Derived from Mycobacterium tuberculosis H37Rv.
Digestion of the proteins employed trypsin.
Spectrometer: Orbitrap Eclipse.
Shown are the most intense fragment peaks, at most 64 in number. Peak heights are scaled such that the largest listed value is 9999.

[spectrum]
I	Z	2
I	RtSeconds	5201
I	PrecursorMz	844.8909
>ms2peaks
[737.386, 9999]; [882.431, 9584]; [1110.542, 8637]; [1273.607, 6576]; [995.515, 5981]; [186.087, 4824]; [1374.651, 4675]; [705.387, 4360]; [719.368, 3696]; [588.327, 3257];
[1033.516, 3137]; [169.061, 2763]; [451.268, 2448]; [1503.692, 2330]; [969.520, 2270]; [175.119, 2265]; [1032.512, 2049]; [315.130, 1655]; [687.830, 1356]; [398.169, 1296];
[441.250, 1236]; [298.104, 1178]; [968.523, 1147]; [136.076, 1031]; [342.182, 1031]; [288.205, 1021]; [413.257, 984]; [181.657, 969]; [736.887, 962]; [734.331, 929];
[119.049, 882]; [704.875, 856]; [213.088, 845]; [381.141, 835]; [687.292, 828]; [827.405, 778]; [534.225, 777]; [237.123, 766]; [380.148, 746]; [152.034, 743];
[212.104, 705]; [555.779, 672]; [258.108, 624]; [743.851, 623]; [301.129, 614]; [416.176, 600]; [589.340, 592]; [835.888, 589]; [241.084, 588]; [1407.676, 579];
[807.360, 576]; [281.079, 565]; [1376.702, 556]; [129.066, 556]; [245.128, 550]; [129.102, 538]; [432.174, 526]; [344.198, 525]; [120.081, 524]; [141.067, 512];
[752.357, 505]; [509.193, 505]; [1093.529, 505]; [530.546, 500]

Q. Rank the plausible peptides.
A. GQETYDIYMHYLR
P(correct): 0.99
Alternatives: none found

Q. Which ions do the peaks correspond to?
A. imm(Y) 136.076 | b2-17 169.061 | y1 175.119 | b2 186.087 | int QE 258.108 | y2 288.205 | b3-17 298.104 | int HY 301.129 | b3 315.130 | int TYD 380.148 | b4-18 398.169 | b4 416.176 | int YMH 432.174 | y3 451.268 | y8^2+ 555.779 | y4 588.327 | y10^2+ 687.830 | y5 719.368 | y11^2+ 752.357 | b7 807.360 | precursor-18^2+ 835.888 | y6 882.431 | y7 995.515 | y8-17 1093.529 | y8 1110.542 | y9 1273.607 | y10 1374.651 | y11 1503.692